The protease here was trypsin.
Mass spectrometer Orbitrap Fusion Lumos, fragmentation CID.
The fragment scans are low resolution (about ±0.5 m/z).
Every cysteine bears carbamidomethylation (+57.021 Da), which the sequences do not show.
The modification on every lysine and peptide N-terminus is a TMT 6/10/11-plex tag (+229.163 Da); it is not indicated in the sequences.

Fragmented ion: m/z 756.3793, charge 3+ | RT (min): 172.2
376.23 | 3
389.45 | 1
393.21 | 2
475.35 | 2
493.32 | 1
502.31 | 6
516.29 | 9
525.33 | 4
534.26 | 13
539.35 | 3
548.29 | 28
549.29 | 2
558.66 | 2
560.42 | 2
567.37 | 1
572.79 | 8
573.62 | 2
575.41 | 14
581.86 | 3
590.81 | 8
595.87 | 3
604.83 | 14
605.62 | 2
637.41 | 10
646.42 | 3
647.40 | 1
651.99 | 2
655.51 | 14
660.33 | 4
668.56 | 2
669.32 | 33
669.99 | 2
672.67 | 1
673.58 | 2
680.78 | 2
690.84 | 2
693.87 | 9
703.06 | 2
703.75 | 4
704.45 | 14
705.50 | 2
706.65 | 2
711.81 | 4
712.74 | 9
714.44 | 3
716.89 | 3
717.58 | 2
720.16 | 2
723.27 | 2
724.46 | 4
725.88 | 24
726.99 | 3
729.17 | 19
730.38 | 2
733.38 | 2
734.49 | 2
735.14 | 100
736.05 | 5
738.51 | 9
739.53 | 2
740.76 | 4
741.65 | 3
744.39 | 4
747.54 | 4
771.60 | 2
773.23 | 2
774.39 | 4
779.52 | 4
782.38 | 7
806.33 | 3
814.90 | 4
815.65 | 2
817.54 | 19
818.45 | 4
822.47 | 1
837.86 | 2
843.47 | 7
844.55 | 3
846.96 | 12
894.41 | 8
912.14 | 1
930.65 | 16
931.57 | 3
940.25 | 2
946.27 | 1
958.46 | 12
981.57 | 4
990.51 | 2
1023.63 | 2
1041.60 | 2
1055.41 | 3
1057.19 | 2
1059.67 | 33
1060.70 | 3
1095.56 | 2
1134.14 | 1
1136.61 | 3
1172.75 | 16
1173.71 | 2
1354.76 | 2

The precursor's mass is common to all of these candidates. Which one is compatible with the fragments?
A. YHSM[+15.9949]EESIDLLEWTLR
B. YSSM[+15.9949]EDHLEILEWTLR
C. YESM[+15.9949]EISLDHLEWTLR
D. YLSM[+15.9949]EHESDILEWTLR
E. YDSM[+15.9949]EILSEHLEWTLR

B fits best.

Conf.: confident
Marked peaks:
ion	m/z
y4	575.41
y5	704.45
y6	817.54
y7	930.65
y8	1059.67
y9	1172.75
y10^2+	655.51
y11^2+	712.74
y14^2+	894.41
b4	714.44
b5	843.47
b6	958.46
b7^2+	548.29
b8^2+	604.83
b9^2+	669.32
b10^2+	725.88
b11^2+	782.38
b12^2+	846.96
b13^2+	940.25
b14^2+	990.51
b8-18^2+	595.87
b14-18^2+	981.57
a3	539.35
y5 iso1	705.50
y6 iso1	818.45
b5 iso1	844.55
y7 iso1	931.57
y8 iso1	1060.70
y9 iso1	1173.71